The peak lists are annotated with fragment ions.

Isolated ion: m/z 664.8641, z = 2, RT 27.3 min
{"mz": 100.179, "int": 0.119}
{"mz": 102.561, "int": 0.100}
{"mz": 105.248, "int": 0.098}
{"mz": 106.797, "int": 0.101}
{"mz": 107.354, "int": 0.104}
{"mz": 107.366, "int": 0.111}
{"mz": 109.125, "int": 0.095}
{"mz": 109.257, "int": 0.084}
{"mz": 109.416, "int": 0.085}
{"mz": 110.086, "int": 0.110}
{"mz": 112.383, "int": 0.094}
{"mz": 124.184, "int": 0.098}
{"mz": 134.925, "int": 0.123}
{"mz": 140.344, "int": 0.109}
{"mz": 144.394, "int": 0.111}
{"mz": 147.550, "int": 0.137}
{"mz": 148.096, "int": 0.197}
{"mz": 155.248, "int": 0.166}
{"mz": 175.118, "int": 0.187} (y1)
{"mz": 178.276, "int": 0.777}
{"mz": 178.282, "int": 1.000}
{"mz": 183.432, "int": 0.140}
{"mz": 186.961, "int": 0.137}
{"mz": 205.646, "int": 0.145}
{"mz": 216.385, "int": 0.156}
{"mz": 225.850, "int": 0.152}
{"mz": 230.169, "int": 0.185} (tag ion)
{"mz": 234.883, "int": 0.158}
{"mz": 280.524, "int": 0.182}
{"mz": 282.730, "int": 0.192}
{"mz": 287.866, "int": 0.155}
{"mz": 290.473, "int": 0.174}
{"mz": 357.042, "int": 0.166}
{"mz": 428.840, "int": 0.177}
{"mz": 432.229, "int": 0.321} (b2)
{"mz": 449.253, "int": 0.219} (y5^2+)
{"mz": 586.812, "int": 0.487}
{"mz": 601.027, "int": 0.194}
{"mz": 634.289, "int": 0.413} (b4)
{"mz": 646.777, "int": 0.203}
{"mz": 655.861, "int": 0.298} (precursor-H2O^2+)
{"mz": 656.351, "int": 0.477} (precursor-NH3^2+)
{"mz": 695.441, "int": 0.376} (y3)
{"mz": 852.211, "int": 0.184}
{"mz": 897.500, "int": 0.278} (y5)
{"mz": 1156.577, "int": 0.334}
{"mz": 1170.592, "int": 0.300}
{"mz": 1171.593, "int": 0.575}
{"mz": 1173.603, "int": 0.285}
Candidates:
#1 [+229.1629]-SDSDYK[+229.1629]R | 0.60

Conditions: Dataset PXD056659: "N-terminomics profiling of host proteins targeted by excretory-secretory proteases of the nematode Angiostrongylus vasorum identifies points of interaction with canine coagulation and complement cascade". Species in the dataset: Canis lupus familiaris and Angiostrongylus vasorum. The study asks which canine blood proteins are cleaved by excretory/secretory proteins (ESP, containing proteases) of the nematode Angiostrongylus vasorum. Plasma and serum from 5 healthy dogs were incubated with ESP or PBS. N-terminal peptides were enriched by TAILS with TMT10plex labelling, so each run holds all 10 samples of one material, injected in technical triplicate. Sample conditions: material: serum; health: healthy; tmt channels: Angiostrongylus vasorum ESP-treated and PBS control, 5 dogs each; extract: post-polymer N-terminal peptides (TAILS). Protease used: trypsin. Instrument used: Orbitrap Fusion Lumos. Fragmentation used: HCD.